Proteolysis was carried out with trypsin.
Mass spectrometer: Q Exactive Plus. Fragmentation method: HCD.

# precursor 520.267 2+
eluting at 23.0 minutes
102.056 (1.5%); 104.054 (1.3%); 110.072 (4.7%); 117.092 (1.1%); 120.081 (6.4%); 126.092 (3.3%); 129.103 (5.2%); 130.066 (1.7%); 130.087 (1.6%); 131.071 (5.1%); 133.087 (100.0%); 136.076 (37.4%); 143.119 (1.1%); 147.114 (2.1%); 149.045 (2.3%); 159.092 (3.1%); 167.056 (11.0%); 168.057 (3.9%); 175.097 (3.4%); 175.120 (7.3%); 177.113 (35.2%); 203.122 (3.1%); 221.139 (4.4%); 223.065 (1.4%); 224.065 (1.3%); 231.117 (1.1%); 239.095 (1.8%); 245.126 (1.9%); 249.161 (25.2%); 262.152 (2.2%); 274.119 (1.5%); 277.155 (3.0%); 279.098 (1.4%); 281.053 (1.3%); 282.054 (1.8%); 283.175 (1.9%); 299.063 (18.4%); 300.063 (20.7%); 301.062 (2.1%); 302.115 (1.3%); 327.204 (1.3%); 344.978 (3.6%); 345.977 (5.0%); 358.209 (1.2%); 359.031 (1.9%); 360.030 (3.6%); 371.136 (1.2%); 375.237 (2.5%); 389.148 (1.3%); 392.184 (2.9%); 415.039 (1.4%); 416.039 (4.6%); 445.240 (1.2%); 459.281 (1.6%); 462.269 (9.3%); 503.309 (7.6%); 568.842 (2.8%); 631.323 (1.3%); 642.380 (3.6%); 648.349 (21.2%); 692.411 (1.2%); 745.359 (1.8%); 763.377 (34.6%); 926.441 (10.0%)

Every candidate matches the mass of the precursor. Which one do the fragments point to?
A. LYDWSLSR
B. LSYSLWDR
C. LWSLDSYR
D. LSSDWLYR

Option A, LYDWSLSR. The counts of b and y ions that match are 9 for A, 2 for B, 2 for C and 2 for D.

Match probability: 99%
Assigned peaks: y1 175.120, y2 262.152, y3 375.237, y4 462.269, y5 648.349, y6 763.377, y7 926.441, b2 277.155, b3 392.184, y2-NH3 245.126, y3-NH3 358.209, y4-NH3 445.240, y5-NH3 631.323, y6-H2O 745.359, a2 249.161, DWS-H2O internal 371.136, DWS internal 389.148, Y immonium 136.076, W immonium 159.092